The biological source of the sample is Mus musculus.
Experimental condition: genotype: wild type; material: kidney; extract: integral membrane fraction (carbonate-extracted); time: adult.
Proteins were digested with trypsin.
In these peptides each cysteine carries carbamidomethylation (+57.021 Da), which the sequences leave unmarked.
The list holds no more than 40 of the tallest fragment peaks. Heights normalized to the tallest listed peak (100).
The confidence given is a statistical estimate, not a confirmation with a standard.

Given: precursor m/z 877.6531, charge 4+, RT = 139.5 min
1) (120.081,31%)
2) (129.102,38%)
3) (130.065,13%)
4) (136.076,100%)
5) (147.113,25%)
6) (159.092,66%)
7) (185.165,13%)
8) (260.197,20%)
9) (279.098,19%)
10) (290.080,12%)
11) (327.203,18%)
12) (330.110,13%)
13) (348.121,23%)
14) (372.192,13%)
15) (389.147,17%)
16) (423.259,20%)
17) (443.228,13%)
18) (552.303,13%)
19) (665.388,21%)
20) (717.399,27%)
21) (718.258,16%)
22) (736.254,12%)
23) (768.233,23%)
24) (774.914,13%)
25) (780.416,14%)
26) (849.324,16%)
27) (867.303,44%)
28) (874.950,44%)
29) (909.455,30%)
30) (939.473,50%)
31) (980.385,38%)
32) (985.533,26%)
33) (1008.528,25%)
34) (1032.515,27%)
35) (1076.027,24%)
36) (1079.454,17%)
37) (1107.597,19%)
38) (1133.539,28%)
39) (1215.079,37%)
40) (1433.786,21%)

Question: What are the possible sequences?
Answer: MSEMCEVLVYDSWEAEDPTKVVEDIEYLK
Posterior probability: 0.99

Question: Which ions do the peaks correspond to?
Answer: 129.102 -> y1-H2O, 136.076 -> Imm-Y, 147.113 -> y1, 159.092 -> Imm-W, 260.197 -> y2, 279.098 -> int. YD, 290.080 -> int. CE, 327.203 -> int. PTK, 330.110 -> b3-H2O, 348.121 -> b3, 389.147 -> int. CEV, 423.259 -> y3, 552.303 -> y4, 665.388 -> y5, 717.399 -> y12²⁺, 768.233 -> b6, 774.914 -> y13²⁺, 780.416 -> y6, 867.303 -> b7, 874.950 -> y15²⁺, 909.455 -> y7, 939.473 -> y16²⁺, 980.385 -> b8, 1008.528 -> y8, 1032.515 -> y17²⁺, 1076.027 -> y18²⁺, 1079.454 -> b9, 1107.597 -> y9, 1133.539 -> y19²⁺, 1215.079 -> y20²⁺, 1433.786 -> y12

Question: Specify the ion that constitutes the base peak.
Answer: m/z 136.076 represents Imm-Y, namely the immonium ion of tyrosine.